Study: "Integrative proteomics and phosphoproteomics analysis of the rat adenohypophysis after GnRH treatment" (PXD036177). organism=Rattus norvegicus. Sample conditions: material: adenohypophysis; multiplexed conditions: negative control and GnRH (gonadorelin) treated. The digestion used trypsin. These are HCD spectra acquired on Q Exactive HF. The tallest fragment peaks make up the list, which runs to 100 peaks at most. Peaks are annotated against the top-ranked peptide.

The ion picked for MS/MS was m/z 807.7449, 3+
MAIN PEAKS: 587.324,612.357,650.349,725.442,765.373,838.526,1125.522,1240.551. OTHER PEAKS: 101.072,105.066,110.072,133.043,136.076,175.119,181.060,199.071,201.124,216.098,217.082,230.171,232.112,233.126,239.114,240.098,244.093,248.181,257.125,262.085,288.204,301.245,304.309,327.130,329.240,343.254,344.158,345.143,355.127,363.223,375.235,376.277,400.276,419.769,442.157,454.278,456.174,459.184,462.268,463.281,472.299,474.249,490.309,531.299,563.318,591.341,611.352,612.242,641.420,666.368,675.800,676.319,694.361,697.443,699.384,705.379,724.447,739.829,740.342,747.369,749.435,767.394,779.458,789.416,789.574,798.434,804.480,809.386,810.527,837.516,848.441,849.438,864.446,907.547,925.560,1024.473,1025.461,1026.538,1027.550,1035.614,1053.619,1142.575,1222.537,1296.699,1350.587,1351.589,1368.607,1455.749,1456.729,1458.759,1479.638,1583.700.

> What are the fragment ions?
y1+ +R 175.119
y2+ +L 288.204
y3+ +S 375.235
y4+ +S 462.268
y5+ +T 563.318
y6+ +S 650.349
y7+ +D 765.373
y8+ +V 864.446
y9+ +C[+57.0215] 1024.473
y10+ +T 1125.522
y11+ +D 1240.551
y12+ +Q 1368.607
y14+ +SQ 1583.700
b1+ +[+229.1629]-V 329.240
b2+ +A 400.276
b4+ +PD 612.357
b5+ +L 725.442
b6+ +I 838.526
b7+ +S 925.560
b8+ +Q 1053.619
b10+ +QD 1296.699
y7-H2O+ 747.369
y11-H2O+ 1222.537
y12-H2O+ 1350.587
y12-NH3+ 1351.589
y12-H2O++ 675.800
y13-NH3+ 1479.638
y13-H2O++ 739.829
b7-H2O+ 907.547
b8-H2O+ 1035.614
a1+ 301.245
a5+ 697.443
a6+ 810.527
internal DT-H2O 199.071
internal IS 201.124
internal SQ 216.098
internal DT 217.082
internal QD 244.093
internal QQ 257.125
internal TC[+57.0215] 262.085
internal QDT-H2O 327.130
internal SQQ 344.158
internal QDT 345.143
internal SQQD 459.184
Q immonium 101.072
C(cam) immonium 133.043
intact tag 230.171

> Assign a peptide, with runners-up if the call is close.
[+229.1629]-VAPDLISQQDTC[+57.0215]VDSTSSLR
Match probability: 99%

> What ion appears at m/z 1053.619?
The signal at m/z 1053.619 is annotated b8+: the first 8 residues (VAPDLISQ), charge 1+.